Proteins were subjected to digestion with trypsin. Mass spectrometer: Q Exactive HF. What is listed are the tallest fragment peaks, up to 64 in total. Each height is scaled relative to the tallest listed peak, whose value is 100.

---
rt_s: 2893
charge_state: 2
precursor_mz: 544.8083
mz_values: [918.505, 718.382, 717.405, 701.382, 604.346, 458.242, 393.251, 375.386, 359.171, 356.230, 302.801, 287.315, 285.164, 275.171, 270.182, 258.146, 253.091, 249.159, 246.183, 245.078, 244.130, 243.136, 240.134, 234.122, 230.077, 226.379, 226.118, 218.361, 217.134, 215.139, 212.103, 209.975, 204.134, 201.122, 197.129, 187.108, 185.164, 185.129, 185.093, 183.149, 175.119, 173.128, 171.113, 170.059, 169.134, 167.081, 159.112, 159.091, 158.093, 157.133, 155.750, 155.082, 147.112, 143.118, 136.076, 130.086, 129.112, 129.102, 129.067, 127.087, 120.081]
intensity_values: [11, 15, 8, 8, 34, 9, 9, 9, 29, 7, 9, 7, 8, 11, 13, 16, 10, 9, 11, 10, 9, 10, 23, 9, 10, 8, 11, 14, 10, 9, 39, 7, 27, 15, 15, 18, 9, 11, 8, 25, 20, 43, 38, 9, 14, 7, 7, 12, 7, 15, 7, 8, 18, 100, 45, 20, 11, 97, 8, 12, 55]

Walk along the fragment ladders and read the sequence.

Precursor at m/z 544.8083 and 2+, hence neutral mass 1087.602 Da.

y series, C-terminal end first, starting from the mass of water plus a proton (19.018):
y1 147.112: +128.094 = K
y2 246.183: +99.071 = V
y3 393.251: +147.068 = F
y5 604.346: +211.095 = a gap consistent with N + P
y6 718.382: +114.036 = N
y8 918.505: +200.123 = a gap consistent with L/I + S, or T + V
Last y -> MH+ (whole peptide): 170.10 = a gap consistent with A + V, or G + L/I

Start at 1.007 (a proton) and follow the b series from the N-terminus:
b2 171.113: +170.106 = a gap consistent with A + V, or G + L/I
b3 258.146: +87.033 = S

Across the two ladders, b 258.146 to the complement of y 718.382: 113.09 = L/I

So far the sequence reads [gap 170.106]SLN[gap 211.095]FVK, with masses in place of the unread parts. L stands for leucine or isoleucine, which have the same mass.

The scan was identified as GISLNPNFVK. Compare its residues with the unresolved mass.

170.106 Da is GI, whose residues add up to 170.106.
211.095 Da is PN, whose residues add up to 211.096.
Total: 1087.603 Da calculated, 1087.602 Da from the precursor.

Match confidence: secure, 99%
Identified fragments:
120.081  F immonium
129.102  y1-H2O
130.086  y1-NH3
143.118  a2
147.112  y1
171.113  b2
240.134  b3-H2O
246.183  y2
258.146  b3
359.171  internal PNF
393.251  y3
458.242  internal PNFV
604.346  y5
718.382  y6
918.505  y8